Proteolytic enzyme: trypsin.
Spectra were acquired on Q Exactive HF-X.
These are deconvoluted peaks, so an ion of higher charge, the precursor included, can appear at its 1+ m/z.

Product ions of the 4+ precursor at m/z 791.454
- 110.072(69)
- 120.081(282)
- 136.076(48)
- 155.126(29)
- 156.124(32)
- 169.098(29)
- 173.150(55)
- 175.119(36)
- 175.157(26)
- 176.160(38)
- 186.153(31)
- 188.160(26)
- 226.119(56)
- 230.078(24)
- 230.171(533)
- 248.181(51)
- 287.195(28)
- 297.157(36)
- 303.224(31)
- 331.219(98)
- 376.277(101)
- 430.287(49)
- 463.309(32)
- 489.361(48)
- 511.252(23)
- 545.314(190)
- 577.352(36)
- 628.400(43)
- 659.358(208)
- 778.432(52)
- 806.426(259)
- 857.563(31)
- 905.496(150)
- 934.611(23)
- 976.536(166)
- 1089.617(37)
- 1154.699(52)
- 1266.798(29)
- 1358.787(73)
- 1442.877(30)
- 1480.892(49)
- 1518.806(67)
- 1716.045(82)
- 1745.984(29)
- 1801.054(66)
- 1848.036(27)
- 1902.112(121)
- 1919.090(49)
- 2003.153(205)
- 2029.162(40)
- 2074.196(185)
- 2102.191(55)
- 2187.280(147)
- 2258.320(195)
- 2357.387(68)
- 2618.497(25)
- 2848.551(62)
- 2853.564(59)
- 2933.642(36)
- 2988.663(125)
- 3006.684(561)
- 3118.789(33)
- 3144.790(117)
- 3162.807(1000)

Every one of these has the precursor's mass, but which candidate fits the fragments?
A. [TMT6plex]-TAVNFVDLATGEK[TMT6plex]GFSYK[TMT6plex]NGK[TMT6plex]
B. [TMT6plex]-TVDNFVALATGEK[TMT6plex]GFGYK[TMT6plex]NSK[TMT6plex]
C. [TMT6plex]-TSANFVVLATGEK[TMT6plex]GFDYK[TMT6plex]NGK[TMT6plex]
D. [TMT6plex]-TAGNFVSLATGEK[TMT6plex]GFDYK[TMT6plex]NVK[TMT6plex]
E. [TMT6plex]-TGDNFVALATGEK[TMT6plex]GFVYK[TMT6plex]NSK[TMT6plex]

The answer is B. Matched b and y ions: 11 for A, 22 for B, 3 for C, 2 for D and 5 for E.

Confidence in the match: confident, 99%
Ions assigned: prec 3162.807, cleaved tag 230.171, imm F 120.081, b5 806.426, b4 659.358, y12 2003.153, y15 2258.320, b3 545.314, y13 2074.196, b7 976.536, b6 905.496, y14 2187.280, y11 1902.112, y1 376.277, b1 331.219, y9 1716.045, y8 1358.787, y16 2357.387, a5 778.432, y6 1154.699, b2 430.287, imm Y 136.076, b8 1089.617, y3 577.352, y2 463.309, a1 303.224, y18 2618.497, int. DN 230.078, y4 934.611